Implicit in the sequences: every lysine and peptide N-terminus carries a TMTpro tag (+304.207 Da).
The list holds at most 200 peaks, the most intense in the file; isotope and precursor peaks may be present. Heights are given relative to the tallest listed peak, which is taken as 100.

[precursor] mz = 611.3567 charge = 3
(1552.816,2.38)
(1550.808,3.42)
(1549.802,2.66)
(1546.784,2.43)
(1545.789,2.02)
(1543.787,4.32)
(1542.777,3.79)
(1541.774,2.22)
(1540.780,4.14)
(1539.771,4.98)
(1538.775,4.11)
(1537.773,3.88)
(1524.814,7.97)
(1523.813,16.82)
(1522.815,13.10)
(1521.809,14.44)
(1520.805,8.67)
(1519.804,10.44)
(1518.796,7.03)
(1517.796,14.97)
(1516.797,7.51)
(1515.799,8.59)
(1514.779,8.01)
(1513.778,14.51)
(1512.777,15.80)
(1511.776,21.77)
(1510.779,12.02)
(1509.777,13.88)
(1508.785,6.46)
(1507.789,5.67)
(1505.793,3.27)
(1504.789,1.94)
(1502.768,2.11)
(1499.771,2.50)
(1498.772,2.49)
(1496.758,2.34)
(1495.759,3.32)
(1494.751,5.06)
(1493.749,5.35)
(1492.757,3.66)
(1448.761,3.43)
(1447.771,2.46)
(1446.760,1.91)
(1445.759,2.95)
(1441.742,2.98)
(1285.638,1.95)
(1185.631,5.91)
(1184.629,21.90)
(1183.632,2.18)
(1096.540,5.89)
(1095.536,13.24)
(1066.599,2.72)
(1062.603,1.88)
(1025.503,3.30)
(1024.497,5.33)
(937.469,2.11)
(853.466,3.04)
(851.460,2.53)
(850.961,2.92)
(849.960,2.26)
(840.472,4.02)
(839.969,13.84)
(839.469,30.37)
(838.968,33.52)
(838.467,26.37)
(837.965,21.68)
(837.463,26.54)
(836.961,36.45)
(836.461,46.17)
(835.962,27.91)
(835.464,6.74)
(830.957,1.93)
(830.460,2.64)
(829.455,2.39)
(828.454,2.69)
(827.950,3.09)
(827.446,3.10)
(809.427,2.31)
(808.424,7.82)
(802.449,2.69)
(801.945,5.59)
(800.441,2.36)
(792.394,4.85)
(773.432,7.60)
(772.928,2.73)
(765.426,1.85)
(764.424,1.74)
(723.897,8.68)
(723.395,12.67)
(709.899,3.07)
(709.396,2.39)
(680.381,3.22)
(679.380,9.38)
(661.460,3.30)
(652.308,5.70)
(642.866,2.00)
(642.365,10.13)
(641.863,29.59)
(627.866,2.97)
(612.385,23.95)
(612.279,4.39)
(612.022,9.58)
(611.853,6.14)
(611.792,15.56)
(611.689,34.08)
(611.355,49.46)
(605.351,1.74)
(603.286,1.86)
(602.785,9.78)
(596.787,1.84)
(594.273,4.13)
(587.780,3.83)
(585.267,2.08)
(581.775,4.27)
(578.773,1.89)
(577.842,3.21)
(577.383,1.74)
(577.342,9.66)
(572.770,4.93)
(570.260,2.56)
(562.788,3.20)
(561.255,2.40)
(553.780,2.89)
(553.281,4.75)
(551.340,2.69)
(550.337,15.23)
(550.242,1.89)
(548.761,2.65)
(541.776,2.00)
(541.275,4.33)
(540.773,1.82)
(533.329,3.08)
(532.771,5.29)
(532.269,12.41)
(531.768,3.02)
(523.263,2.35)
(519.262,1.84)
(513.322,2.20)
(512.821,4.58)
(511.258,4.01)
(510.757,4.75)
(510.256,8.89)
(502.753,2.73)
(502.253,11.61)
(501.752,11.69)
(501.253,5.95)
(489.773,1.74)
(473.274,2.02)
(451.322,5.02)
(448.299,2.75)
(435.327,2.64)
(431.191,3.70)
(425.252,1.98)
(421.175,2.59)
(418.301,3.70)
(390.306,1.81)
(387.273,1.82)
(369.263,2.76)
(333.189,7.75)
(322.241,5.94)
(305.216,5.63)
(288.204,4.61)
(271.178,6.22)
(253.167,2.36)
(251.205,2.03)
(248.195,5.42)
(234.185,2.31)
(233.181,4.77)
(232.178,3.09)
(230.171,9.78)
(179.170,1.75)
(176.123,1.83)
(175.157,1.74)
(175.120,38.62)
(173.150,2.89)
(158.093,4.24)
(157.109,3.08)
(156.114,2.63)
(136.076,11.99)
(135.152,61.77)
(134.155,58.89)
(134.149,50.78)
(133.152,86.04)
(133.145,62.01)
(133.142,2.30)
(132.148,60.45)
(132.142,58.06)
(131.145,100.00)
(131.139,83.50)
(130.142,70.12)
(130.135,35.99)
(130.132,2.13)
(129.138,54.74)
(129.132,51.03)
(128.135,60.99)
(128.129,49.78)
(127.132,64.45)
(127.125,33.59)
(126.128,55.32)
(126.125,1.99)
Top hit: KASEEEYVIR [high]
Modifications: only the fixed ones
Formula: C69[13C]14H136N16[15N]4O25
Monoisotopic mass: 1831.0337 Da
Error: +8.0 ppm
Intensity explained: 60%
Cleavages seen: 9 of 9
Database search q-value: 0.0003
Protein match: Rho guanine nucleotide exchange factor 6 (Arhgef6, Q8K4I3)
Residues: 637-646
Order not fixed by the main ion series: none
Annotation:
ion	m/z
reporter ion	126.13
reporter ion	126.13
reporter ion	127.13
reporter ion	127.13
reporter ion	128.13
reporter ion	128.14
reporter ion	129.13
reporter ion	129.14
reporter ion	130.13
reporter ion	130.14
reporter ion	130.14
reporter ion	131.14
reporter ion	131.15
reporter ion	132.14
reporter ion	132.15
reporter ion	133.14
reporter ion	133.15
reporter ion	133.15
reporter ion	134.15
reporter ion	134.16
reporter ion	135.15
Imm-Y	136.08
y(1)-H2O	157.11
y(1)-NH3	158.09
y(1)	175.12
y(1)+i	176.12
y(2)-NH3	271.18
y(2)	288.20
whole tag	305.22
b(1)²⁺	369.26
y(3)	387.27
b(3)²⁺	448.30
b(4)²⁺	512.82
b(4)²⁺+i	513.32
y(4)	550.34
y(4)+i	551.34
b(5)²⁺	577.34
b(5)²⁺+i	577.84
parent-H2O³⁺	605.35
parent³⁺	611.36
parent³⁺+i	611.69
parent³⁺+2i	612.02
b(6)²⁺	641.86
b(6)²⁺+i	642.37
b(6)²⁺+2i	642.87
y(5)	679.38
y(5)+i	680.38
b(7)²⁺	723.40
b(7)²⁺+i	723.90
b(8)²⁺	772.93
y(6)	808.42
y(6)+i	809.43
y(7)	937.47
y(8)	1024.50
y(8)+i	1025.50
y(9)	1095.54
y(9)+i	1096.54

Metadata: Taxonomy: Mus musculus. Hippocampal tissue fractions run on short gels, in-gel trypsin digestion, TMT18-plex labelling, pooled, basic pH RP fractionation, nano C18 90 min gradient LC-MS/MS on Orbitrap Exploris 480, data-dependent HCD. Recorded for this sample: run type: fraction series; material: hippocampus; fraction: 40. Cleavage enzyme: trypsin. Mass spectrometer Orbitrap Exploris 480, fragmentation HCD.